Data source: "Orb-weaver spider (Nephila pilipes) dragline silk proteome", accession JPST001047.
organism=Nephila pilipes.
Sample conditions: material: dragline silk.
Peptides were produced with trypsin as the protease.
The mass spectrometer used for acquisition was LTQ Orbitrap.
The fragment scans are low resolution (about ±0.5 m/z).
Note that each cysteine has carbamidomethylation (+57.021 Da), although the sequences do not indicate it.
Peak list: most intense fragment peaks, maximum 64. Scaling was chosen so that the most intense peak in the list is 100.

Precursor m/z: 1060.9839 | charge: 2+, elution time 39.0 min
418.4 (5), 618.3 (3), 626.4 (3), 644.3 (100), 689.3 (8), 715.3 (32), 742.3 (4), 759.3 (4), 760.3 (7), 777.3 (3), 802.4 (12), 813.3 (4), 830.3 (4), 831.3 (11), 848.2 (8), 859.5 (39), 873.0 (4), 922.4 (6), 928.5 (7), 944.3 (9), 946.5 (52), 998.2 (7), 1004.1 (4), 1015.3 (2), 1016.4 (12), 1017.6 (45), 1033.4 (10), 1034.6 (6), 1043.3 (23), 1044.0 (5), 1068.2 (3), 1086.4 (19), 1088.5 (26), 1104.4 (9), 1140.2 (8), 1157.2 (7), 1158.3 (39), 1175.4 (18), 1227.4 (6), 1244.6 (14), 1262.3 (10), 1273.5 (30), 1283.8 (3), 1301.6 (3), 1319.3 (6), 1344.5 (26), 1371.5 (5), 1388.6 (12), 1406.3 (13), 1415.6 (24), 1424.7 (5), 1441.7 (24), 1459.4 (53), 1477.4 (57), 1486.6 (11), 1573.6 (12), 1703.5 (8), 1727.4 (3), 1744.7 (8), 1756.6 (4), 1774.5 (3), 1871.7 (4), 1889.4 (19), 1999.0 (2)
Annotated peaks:
- y6, 644.3
- b18, 1477.4
- y10, 946.5
- y11, 1017.6
- y9, 859.5
- y7, 715.3
- y14, 1273.5
- y12, 1088.5
- y15, 1344.5
- y16, 1415.6
- b13-H2O, 1086.4
- b14, 1175.4
- b15-H2O, 1244.6
- b17, 1406.3
- y18, 1573.6
- b17-H2O, 1388.6
- y8, 802.4
- b12-NH3, 1016.4
- y17, 1486.6
- b10-NH3, 831.3
- b15, 1262.3
- b12, 1033.4
- b11-H2O, 944.3
- b13, 1104.4
- b8-NH3, 689.3
- b10, 848.2
- y20, 1744.7
- b20, 1703.5
- y10-H2O, 928.5
- b9-NH3, 760.3
- y21++, 922.4
- y22++, 1004.1
- b10-H2O, 830.3
- b22-H2O, 1871.7
- y20++, 873.0
- b21-H2O, 1756.6
- b9-H2O, 759.3
- b16-H2O, 1301.6
- b9, 777.3
- b21, 1774.5
- y6-H2O, 626.4
- b7-NH3, 618.3
- b12-H2O, 1015.3
Putative IDs: {"GGYVGNSAAANAAASGSAPEADGR": 0.99}
Mods: none
Monoisotopic mass: 2119.9519 Da
Precursor error: +0.6 ppm
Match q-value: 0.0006
Protein's organism: Nephila pilipes
Neutral mass: 2119.953 Da
Residues whose order the peaks leave open: G5-N6, N11-A12, P19-E20, D22-R24